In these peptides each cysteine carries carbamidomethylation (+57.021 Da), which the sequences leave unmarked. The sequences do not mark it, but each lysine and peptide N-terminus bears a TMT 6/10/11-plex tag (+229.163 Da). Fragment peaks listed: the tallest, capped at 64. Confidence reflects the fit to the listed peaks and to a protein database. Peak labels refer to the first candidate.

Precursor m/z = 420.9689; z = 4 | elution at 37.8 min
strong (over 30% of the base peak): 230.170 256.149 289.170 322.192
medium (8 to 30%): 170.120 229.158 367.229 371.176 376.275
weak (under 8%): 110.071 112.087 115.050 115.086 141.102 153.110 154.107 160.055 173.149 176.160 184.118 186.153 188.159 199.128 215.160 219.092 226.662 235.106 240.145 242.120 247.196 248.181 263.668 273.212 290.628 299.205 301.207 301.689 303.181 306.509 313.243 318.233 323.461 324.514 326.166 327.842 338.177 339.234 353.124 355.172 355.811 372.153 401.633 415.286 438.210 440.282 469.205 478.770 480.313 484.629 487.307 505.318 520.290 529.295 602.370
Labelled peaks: 230.170 is tag ion, 367.229 is b1, 376.275 is y1, 602.370 is y3, 339.234 is a1, 184.118 is b1 2+, 112.087 is R-NH3 immonium, 505.318 is y2, 487.307 is y2-H2O, 110.071 is H immonium, 480.313 is b2, 478.770 is y6-H3PO4 2+, 301.689 is y3 2+
Best candidate: HIM(+15.99)DRT(+79.97)PEK, 90%
Modifications: oxidation on M3 and phosphorylation on T6; Calculated mass: 1679.8472 Da; Precursor mass error: -0.4 ppm; Bonds covered: 5 of 8; From protein: Breast cancer anti-estrogen resistance protein 3 (BCAR3, O75815); Protein positions: 125-133; Measured neutral mass: 1679.846 Da; Order not shown by the fragments: M3-T6

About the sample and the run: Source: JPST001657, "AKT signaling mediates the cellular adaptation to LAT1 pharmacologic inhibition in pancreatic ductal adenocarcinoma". Sample source (organism): Homo sapiens. Cleavage enzyme: trypsin. The mass spectrometer used for acquisition was Q Exactive.